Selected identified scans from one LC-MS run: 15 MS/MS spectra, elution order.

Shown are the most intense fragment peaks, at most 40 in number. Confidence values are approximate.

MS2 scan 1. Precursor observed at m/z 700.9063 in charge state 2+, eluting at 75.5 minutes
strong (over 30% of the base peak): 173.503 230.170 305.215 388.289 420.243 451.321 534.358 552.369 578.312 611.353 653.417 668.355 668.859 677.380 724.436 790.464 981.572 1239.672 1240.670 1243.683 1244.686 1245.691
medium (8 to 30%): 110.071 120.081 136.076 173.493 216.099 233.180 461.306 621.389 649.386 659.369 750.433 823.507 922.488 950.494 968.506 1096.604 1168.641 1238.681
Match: [+304.2071]-DGTVLC[+57.0215]K[+304.2071]
Assignment confidence: 99%
Share of listed intensity explained: 36%; Cleavages seen: 5 of 6; Order not fixed by the main ion series: G2-T3
Assigned peaks: y(1) (451.32) | y(2) (611.35) | y(3) (724.44) | y(4) (823.51) | y(6) (981.57) | b(1) (420.24) | b(3) (578.31) | b(4) (677.38) | b(5) (790.46) | b(6) (950.49) | b(4)-H2O (659.37) | a(4) (649.39) | intact tag (305.22)

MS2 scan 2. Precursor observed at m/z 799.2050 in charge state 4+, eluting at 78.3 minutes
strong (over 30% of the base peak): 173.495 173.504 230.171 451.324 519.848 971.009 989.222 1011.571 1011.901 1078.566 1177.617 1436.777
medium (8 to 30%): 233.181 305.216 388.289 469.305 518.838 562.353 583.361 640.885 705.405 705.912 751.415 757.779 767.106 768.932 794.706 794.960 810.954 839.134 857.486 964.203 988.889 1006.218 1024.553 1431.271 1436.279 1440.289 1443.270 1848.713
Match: [+304.2071]-SLTK[+304.2071]PETDK[+304.2071]EQESEVEK[+304.2071]
Assignment confidence: 90%
Share of listed intensity explained: 27%; Cleavages seen: 6 of 16; Species: Mus musculus; Order not fixed by the main ion series: S1-K4, P5-D8, K9-Q11, S13-E14, V15-E16
Assigned peaks: y(1) (451.32) | y(6) (1024.55) | y(9)^2 (857.49) | y(13)^2 (1078.57) | b(4)^2 (519.85) | b(12)^3 (767.11) | b(14)^3 (839.13) | y(2)-H2O (562.35) | p-H2O^4 (794.71) | p-NH3^4 (794.96) | intact tag (305.22)

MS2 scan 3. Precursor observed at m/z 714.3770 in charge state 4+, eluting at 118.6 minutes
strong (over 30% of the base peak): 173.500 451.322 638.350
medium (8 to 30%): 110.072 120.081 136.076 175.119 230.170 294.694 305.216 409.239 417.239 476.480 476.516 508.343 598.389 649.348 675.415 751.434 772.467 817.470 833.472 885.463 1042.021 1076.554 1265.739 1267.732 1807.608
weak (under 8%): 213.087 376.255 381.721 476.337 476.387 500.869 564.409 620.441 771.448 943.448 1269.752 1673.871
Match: [+304.2071]-AFDLPDTEAQEHPEVVPSHK[+304.2071]
Assignment confidence: 90%
Share of listed intensity explained: 36%; Cleavages seen: 7 of 19; Species: Mus musculus; Order not fixed by the main ion series: F2-D3, P5-V16
Assigned peaks: y(1) (451.32) | y(2)^2 (294.69) | y(3) (675.42) | y(4) (772.47) | b(1) (376.26) | b(3) (638.35) | b(4) (751.43) | b(16)^2 (1042.02) | imm. H (110.07) | imm. F (120.08) | intact tag (305.22)

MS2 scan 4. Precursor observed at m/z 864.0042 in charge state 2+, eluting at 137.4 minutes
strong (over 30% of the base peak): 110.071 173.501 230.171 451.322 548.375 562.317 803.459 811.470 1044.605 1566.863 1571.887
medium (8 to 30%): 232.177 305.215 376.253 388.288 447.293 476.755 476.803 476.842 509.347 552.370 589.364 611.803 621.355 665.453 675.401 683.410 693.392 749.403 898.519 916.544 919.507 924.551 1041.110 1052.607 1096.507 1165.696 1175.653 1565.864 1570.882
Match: [+304.2071]-AADLQIQMTK[+304.2071]
Assignment confidence: 99%
Share of listed intensity explained: 46%; Cleavages seen: 9 of 9; Order not fixed by the main ion series: none
Assigned peaks: y(1) (451.32) | y(2) (552.37) | y(3) (683.41) | y(4) (811.47) | y(5) (924.55) | y(6) (1052.61) | y(7) (1165.70) | b(1) (376.25) | b(2) (447.29) | b(3) (562.32) | b(4) (675.40) | b(5) (803.46) | b(6) (916.54) | b(7) (1044.61) | b(8) (1175.65) | intact tag (305.22)

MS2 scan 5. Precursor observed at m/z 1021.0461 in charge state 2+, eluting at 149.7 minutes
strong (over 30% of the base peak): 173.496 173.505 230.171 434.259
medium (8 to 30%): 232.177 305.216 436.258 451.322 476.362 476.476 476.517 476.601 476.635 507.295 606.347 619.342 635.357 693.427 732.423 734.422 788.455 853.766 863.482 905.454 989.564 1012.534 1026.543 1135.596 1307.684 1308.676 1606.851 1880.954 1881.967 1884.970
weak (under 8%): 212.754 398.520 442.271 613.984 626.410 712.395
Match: [+304.2071]-MAQVATGVGSNQITFGR
Assignment confidence: 90%
Share of listed intensity explained: 23%; Cleavages seen: 5 of 16; Species: Mus musculus; Order not fixed by the main ion series: A5-T6, G7-R17
Assigned peaks: y(11) (1135.60) | y(13) (1307.68) | b(1) (436.26) | b(2) (507.30) | b(3) (635.36) | b(4) (734.42) | y(8)-NH3 (905.45) | p-NH3^2 (1012.53) | intact tag (305.22) | y(13)+i (1308.68)

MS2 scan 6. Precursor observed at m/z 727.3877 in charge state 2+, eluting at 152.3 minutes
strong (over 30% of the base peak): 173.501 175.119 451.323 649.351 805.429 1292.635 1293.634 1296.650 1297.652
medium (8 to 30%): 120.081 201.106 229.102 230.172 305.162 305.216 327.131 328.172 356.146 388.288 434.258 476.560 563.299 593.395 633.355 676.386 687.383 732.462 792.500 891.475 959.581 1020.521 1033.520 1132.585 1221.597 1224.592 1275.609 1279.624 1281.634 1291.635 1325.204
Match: [+304.2071]-EELEPMVFR
Assignment confidence: 99%
Share of listed intensity explained: 35%; Cleavages seen: 7 of 8; Species: Mus musculus; Order not fixed by the main ion series: P5-M6
Assigned peaks: y(1) (175.12) | y(5) (649.35) | y(7) (891.48) | y(8) (1020.52) | b(1) (434.26) | b(2) (563.30) | b(3) (676.39) | b(4) (805.43) | b(6) (1033.52) | b(7) (1132.59) | y(2)-NH3 (305.16) | internal PMV (328.17) | imm. F (120.08) | intact tag (305.22)

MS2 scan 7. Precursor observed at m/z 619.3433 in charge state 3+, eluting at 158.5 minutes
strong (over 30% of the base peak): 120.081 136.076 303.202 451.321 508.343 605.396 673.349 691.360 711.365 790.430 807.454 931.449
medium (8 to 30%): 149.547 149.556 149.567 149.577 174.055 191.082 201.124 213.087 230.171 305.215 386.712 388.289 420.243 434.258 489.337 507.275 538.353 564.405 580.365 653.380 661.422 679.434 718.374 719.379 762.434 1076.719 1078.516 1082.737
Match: [+304.2071]-EYNYGFVVEK[+304.2071]
Assignment confidence: 99%
Share of listed intensity explained: 36%; Cleavages seen: 7 of 9; Species: Mus musculus; Order not fixed by the main ion series: Y2-N3, Y4-G5
Assigned peaks: y(1) (451.32) | y(2) (580.37) | y(3) (679.43) | b(1) (434.26) | b(3) (711.37) | b(5) (931.45) | b(6) (1078.52) | y(3)-H2O (661.42) | imm. F (120.08) | imm. Y (136.08) | intact tag (305.22)

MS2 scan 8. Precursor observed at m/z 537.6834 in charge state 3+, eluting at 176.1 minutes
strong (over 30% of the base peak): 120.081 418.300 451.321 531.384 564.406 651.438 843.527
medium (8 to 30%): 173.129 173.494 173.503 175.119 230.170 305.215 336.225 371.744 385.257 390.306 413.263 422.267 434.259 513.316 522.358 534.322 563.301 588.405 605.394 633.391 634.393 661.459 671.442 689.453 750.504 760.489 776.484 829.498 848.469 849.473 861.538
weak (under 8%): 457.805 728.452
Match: [+304.2071]-LIGTATVSLK[+304.2071]
Assignment confidence: 99%
Share of listed intensity explained: 56%; Cleavages seen: 9 of 9; Species: Mus musculus; Order not fixed by the main ion series: none
Assigned peaks: y(1) (451.32) | y(2) (564.41) | y(3) (651.44) | y(4) (750.50) | b(1) (418.30) | b(2) (531.38) | b(3) (588.41) | b(4) (689.45) | b(5) (760.49) | b(6) (861.54) | b(4)-H2O (671.44) | b(6)-H2O (843.53) | a(1) (390.31) | a(4) (661.46) | intact tag (305.22)
Probable second peptide in the scan: [+304.2071]-ATGVFTTLQPLR (3+, m/z 536.65): y(1) (175.12) | y(3) (385.26) | y(4) (513.32) | b(3) (534.32) | b(4) (633.39)

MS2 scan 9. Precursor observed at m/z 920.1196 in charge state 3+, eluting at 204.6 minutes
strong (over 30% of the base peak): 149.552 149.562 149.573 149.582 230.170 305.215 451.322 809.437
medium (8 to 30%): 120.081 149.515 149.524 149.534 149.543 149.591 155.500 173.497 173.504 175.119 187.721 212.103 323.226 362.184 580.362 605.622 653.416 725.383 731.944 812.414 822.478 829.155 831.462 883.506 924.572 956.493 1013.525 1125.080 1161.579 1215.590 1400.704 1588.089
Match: [+304.2071]-DTGFSQDSSLQQFGFNDEK[+304.2071]
Assignment confidence: 90%
Share of listed intensity explained: 28%; Cleavages seen: 7 of 18; Species: Mus musculus; Order not fixed by the main ion series: D1-F4, Q6-F13, N16-D17
Assigned peaks: y(1) (451.32) | y(2) (580.36) | y(4) (809.44) | y(5) (956.49) | y(6) (1013.53) | b(4) (725.38) | b(5) (812.41) | imm. F (120.08) | intact tag (305.22)

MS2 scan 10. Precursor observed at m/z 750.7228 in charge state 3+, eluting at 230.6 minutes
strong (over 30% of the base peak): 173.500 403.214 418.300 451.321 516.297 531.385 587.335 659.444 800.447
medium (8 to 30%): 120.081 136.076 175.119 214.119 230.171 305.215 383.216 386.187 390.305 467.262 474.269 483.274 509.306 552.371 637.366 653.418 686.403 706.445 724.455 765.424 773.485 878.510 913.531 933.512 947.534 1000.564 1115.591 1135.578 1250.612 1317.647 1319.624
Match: [+304.2071]-LLQNC[+57.0215]SDDSLNVALPMR
Assignment confidence: 99%
Share of listed intensity explained: 60%; Cleavages seen: 14 of 16; Species: Mus musculus; Order not fixed by the main ion series: S6-D7, P15-M16
Assigned peaks: y(1) (175.12) | y(3) (403.21) | y(4) (516.30) | y(5) (587.34) | y(6) (686.40) | y(7) (800.45) | y(8) (913.53) | y(9) (1000.56) | y(10) (1115.59) | y(12) (1317.65) | b(1) (418.30) | b(2) (531.39) | b(3) (659.44) | b(4) (773.49) | b(5) (933.51) | b(7) (1135.58) | b(8) (1250.61) | y(3)-NH3 (386.19) | b(9)-H2O (1319.62) | a(1) (390.31) | internal NV (214.12) | intact tag (305.22)
Probable second peptide in the scan: [+304.2071]-GFQQISFVNSIATTK[+304.2071] (3+, m/z 750.43): y(1) (451.32) | b(2) (509.31) | y(2) (552.37) | b(3) (637.37) | y(3) (653.42) | y(4) (724.46) | b(4) (765.42) | b(5) (878.51)

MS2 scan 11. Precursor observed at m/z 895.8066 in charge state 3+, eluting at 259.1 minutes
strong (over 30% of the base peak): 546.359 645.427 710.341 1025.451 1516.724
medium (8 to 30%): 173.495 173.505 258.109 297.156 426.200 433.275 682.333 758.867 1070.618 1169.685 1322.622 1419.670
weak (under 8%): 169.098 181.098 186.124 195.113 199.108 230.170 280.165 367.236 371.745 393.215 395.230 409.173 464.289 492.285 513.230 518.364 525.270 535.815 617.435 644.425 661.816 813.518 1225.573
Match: [+304.2071]-GAIVPAQEVPPPTVPMDYSWAR
Assignment confidence: 99%
Share of listed intensity explained: 85%; Cleavages seen: 11 of 21; Species: Mus musculus; Order not fixed by the main ion series: G1-A2, P5-A6, Q7-E8, T13-V14, P15-D17, Y18-R22
Assigned peaks: y(5) (682.33) | y(8) (1025.45) | y(8)^2 (513.23) | y(10) (1225.57) | y(11) (1322.62) | y(11)^2 (661.82) | y(12) (1419.67) | y(12)^2 (710.34) | y(13) (1516.72) | y(13)^2 (758.87) | b(2) (433.28) | b(3) (546.36) | b(4) (645.43) | b(6) (813.52) | b(8) (1070.62) | b(9) (1169.69) | a(3) (518.36) | a(4) (617.44) | internal PA (169.10) | internal PT-H2O (181.10) | internal PP (195.11) | internal PT (199.11) | internal QE (258.11) | internal PAQ (297.16) | internal PPPT (393.22) | internal PPTV (395.23) | internal PAQE (426.20) | internal PPPTV (492.29) | internal PAQEV (525.27)

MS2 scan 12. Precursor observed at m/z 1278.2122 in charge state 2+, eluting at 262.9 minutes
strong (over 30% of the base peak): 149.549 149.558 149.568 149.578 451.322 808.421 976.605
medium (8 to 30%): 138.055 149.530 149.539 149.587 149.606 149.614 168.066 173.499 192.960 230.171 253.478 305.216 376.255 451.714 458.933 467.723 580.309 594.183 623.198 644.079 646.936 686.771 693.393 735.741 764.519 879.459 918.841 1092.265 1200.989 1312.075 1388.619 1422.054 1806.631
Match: [+304.2071]-MSGIDATTALSVGAPDVTLK[+304.2071]
Assignment confidence: 90%
Share of listed intensity explained: 26%; Cleavages seen: 7 of 19; Species: Mus musculus; Order not fixed by the main ion series: M1-G3, T7-A14, P15-D16, V17-L19
Assigned peaks: y(1) (451.32) | y(4) (764.52) | y(6) (976.61) | b(3) (580.31) | b(4) (693.39) | b(5) (808.42) | b(6) (879.46) | intact tag (305.22)

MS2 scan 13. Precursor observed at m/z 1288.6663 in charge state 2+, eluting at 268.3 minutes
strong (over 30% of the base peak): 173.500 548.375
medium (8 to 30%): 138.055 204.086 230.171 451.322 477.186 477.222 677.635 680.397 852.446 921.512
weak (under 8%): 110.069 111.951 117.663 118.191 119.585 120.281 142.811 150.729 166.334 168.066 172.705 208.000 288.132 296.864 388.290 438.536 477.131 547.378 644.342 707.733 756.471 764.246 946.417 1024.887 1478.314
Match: [+304.2071]-FLDGDEM[+15.9949]TLADC[+57.0215]NLLPK[+304.2071]
Assignment confidence: 90%
Share of listed intensity explained: 27%; Cleavages seen: 4 of 16; Species: Mus musculus; Order not fixed by the main ion series: F1-D3, G4-D5, E6-L15
Assigned peaks: y(1) (451.32) | y(2) (548.38) | b(3) (680.40) | b(5) (852.45)

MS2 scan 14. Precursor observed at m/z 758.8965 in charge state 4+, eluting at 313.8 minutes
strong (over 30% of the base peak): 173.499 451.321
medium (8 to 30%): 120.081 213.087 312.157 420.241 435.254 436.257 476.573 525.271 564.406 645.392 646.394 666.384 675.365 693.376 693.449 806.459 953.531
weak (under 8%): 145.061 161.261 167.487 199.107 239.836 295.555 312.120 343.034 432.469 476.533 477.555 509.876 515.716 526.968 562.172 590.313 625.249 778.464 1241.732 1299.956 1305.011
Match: [+304.2071]-DVSSLFPDVVNC[+57.0215]MQTDNLELK[+304.2071]
Assignment confidence: 90%
Share of listed intensity explained: 43%; Cleavages seen: 7 of 20; Species: Mus musculus; Order not fixed by the main ion series: V2-S4, P7-L18
Assigned peaks: y(1) (451.32) | y(2) (564.41) | y(3) (693.45) | b(1) (420.24) | b(4) (693.38) | b(5) (806.46) | b(6) (953.53) | b(4)-H2O (675.37) | a(5) (778.46) | internal PDV (312.16) | internal PDVVN (525.27) | imm. F (120.08)

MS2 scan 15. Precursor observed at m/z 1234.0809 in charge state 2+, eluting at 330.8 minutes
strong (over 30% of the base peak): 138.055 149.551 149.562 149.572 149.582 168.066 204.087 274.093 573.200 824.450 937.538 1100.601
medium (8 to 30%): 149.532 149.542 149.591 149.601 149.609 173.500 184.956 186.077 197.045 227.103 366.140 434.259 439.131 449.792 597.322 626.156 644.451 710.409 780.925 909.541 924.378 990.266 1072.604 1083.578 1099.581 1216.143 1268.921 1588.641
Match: [+304.2071]-EYLNLYLQDSPEAC[+57.0215]DYGL
Assignment confidence: 90%
Share of listed intensity explained: 31%; Cleavages seen: 7 of 17; Species: Mus musculus; Order not fixed by the main ion series: L7-S10, P11-L18
Assigned peaks: y(8) (924.38) | b(1) (434.26) | b(2) (597.32) | b(3) (710.41) | b(4) (824.45) | b(5) (937.54) | b(6) (1100.60) | b(6)-NH3 (1083.58) | a(5) (909.54) | a(6) (1072.60) | internal C[+57.0215]DY (439.13) | internal PEAC[+57.0215]D (573.20)

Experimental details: Sampled organism(s): Mus musculus. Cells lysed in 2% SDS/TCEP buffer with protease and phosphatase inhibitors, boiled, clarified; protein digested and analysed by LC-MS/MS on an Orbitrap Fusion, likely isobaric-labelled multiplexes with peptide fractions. Proteins were cut into peptides with trypsin. Acquired on Orbitrap Fusion with HCD.